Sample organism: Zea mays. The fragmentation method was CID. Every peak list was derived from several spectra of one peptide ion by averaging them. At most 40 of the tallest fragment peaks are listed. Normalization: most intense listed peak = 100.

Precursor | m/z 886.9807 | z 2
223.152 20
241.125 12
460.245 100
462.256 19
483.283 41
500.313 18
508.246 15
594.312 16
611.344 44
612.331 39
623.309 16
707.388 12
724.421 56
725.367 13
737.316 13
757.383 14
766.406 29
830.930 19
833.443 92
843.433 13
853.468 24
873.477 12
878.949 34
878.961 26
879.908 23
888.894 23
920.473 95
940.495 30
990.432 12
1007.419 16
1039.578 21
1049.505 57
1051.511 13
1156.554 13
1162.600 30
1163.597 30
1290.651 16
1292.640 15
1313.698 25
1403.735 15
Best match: LQQIQLESPLYPSTR, high, 99%
Theoretical neutral mass: 1771.9468 Da
Intensity explained: 66%
Identified fragments:
223.152 20 unknown
241.125 12 unknown
460.245 100 y4
462.256 19 unknown
483.283 41 b4
500.313 18 unknown
508.246 15 unknown
594.312 16 b5-17
611.344 44 b5
612.331 39 unknown
623.309 16 y5
707.388 12 b6-17
724.421 56 b6
725.367 13 unknown
737.316 13 unknown
757.383 14 y13-18^2+
766.406 29 y13^2+
830.930 19 unknown
833.443 92 y7
843.433 13 unknown
853.468 24 b7
873.477 12 unknown
878.949 34 unknown
878.961 26 unknown
879.908 23 unknown
888.894 23 unknown
920.473 95 y8
940.495 30 b8
990.432 12 unknown
1007.419 16 unknown
1039.578 21 unknown
1049.505 57 y9
1051.511 13 unknown
1156.554 13 unknown
1162.600 30 y10
1163.597 30 y10 M+1
1290.651 16 y11
1292.640 15 unknown
1313.698 25 b11
1403.735 15 y12